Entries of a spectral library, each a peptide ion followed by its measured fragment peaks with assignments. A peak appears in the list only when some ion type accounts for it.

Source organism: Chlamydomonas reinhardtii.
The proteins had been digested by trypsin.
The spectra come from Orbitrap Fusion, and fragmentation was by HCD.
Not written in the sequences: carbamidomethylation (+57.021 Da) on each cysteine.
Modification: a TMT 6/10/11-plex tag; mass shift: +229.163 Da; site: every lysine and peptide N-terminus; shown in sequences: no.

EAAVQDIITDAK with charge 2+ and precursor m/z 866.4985
230.171, 609 "tag ion"
359.212, 402 "b1"
376.276, 386 "y1"
430.251, 324 "b2"
447.313, 1000 "y2"
501.288, 646 "b3"
562.341, 192 "y3"
600.358, 535 "b4"
663.389, 440 "y4"
728.411, 285 "b5"
776.470, 417 "y5"
843.442, 957 "b6"
857.494, 261 "precursor-H2O(2+)"
889.558, 390 "y6"
956.528, 459 "b7"
1004.585, 307 "y7"
1069.612, 342 "b8"
1132.648, 392 "y8"
1231.706, 242 "y9"
1285.687, 505 "b10"
1302.751, 146 "y10"
1373.786, 238 "y11"
Chance of being right: 0.99